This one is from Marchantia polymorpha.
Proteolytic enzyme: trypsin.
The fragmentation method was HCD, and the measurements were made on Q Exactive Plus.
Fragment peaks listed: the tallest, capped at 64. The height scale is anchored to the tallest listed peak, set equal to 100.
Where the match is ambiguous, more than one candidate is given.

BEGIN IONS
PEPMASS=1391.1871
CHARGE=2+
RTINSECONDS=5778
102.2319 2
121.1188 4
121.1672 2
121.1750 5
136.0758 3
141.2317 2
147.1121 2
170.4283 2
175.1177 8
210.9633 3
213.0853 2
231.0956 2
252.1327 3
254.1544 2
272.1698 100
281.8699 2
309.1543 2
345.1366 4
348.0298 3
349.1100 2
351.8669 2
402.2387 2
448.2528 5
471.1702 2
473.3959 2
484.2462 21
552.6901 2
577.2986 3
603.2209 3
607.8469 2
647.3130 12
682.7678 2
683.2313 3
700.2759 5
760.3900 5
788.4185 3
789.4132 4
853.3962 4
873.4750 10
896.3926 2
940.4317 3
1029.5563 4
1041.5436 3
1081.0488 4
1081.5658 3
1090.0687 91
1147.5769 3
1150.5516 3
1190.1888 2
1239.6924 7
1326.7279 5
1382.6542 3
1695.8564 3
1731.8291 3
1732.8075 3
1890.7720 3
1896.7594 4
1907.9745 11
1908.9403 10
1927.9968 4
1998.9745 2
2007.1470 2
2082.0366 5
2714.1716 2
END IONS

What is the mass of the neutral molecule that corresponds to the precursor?
2780.360 Da, obtained as 2 × (m/z − 1.00728).

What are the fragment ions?
136.0758 (imm Y), 175.1177 (y1), 213.0853 (PD internal), 231.0956 (a2), 252.1327 (PPG internal), 272.1698 (y2), 309.1543 (NPP internal), 345.1366 (TEN internal), 448.2528 (PPGPV internal), 471.1702 (b4-H2O), 484.2462 (y4), 603.2209 (b5), 647.3130 (y5), 700.2759 (b6), 760.3900 (y6), 873.4750 (y7), 1029.5563 (y9), 1041.5436 (y19²⁺), 1081.0488 (y20-H2O²⁺), 1081.5658 (y20-NH3²⁺), 1090.0687 (y20²⁺), 1239.6924 (y11), 1326.7279 (y12), 1382.6542 (prec-NH3²⁺), 1927.9968 (y17)

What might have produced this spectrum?
EETENPPGPVEFESPLGVILYPDPR [98%]

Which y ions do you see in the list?
y1, y2, y4, y5, y6, y7, y9, y11, y12, y17, y19 and y20.

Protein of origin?
Peptide deformylase (AXG93_1921s1130, A0A176WNP6), residues 193 to 217 (not unique: other genes encoding it, 1).